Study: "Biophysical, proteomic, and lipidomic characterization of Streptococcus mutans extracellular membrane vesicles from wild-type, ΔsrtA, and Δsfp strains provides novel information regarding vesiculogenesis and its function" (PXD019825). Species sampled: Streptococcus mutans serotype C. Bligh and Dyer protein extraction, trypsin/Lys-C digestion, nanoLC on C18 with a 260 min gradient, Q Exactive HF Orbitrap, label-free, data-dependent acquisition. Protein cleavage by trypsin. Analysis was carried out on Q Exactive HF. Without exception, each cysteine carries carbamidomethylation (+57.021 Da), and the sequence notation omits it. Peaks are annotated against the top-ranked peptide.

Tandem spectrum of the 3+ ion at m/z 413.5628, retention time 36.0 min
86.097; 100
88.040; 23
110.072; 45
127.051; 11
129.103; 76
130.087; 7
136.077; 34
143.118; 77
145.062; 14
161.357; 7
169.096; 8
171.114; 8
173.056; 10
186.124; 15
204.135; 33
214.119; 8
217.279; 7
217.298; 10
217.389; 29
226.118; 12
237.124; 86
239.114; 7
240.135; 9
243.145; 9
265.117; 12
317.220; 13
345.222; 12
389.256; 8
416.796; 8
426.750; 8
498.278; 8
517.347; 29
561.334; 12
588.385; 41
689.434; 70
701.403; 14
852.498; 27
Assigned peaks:
imm(L/I) 86.097
a1+ 88.040
y1-H2O+ 129.103
y1-NH3+ 130.087
imm(Y) 136.077
int GL-CO 143.118
a2+ 145.062
int GL 171.114
b2+ 173.056
int TY-CO 237.124
int TY 265.117
y6++ 345.222
y7++ 426.750
y4+ 517.347
y5+ 588.385
y6+ 689.434
y7+ 852.498
Shortlist: {"DGLTYTATLRK": 0.99}
Theoretical neutral mass: 1237.6667 Da; Error: -0.1 ppm; Order taken from the database: D1-G2, L3-T4, T8-K11